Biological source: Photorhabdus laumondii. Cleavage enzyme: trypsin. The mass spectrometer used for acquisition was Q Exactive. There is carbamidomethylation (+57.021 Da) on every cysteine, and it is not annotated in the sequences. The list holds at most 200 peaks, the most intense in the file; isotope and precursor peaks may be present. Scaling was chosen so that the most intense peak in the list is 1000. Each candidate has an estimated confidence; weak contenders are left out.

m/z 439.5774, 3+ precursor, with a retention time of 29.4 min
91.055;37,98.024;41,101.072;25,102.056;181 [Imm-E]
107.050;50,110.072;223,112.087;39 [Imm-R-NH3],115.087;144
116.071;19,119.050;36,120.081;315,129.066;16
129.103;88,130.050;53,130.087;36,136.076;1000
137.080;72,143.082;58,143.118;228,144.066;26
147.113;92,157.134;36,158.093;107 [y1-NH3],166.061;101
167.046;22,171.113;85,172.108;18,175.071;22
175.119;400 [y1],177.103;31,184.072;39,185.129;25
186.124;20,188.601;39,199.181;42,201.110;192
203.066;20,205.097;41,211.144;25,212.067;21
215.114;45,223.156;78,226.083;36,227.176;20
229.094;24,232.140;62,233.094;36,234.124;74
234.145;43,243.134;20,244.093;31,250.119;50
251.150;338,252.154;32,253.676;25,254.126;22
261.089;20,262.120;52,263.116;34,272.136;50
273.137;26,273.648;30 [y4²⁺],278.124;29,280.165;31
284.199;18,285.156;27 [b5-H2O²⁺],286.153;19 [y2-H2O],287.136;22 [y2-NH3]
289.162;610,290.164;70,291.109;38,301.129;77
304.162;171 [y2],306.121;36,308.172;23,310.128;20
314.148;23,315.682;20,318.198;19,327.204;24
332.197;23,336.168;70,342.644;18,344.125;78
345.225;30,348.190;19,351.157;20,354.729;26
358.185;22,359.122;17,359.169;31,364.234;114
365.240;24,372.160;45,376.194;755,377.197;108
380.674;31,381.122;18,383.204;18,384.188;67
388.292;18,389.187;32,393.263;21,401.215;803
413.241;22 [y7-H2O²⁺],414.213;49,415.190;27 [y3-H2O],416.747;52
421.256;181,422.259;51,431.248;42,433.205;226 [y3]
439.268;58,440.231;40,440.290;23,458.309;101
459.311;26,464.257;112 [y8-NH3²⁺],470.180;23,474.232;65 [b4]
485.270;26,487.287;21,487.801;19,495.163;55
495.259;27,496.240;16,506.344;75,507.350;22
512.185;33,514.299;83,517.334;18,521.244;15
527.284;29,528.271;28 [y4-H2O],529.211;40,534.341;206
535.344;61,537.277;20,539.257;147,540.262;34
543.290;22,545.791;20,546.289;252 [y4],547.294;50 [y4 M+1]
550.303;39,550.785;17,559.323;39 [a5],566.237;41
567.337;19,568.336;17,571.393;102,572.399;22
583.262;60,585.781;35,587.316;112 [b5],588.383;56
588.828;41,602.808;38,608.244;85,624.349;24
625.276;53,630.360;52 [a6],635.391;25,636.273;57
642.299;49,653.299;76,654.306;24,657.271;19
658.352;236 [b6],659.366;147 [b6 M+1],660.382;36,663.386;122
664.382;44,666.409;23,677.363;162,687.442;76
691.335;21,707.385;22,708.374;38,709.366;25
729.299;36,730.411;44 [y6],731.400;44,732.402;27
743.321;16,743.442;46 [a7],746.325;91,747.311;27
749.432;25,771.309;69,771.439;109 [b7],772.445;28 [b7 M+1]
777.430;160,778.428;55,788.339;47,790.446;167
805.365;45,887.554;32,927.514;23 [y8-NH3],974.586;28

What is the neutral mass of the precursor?
(m/z − 1.00728) × 3 = 1315.710 Da.

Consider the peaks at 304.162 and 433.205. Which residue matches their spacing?
A difference of 129.043 is observed; it matches glutamate (E), residue mass 129.043.

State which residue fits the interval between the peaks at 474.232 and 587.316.
Difference 113.084, in line with leucine or isoleucine (L/I) (residue mass 113.084).

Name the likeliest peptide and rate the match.
1) SRETLALIEER 0.99
Probable co-eluting peptide: IHIGLENYSGGR, 3+, precursor 439.23. Ions: 232.140 y2, 251.150 b2, 289.162 y3, 364.234 b3, 376.194 y4, 421.256 b4, 534.341 b5, 539.257 y5, 653.299 y6, 663.386 b6, 777.430 b7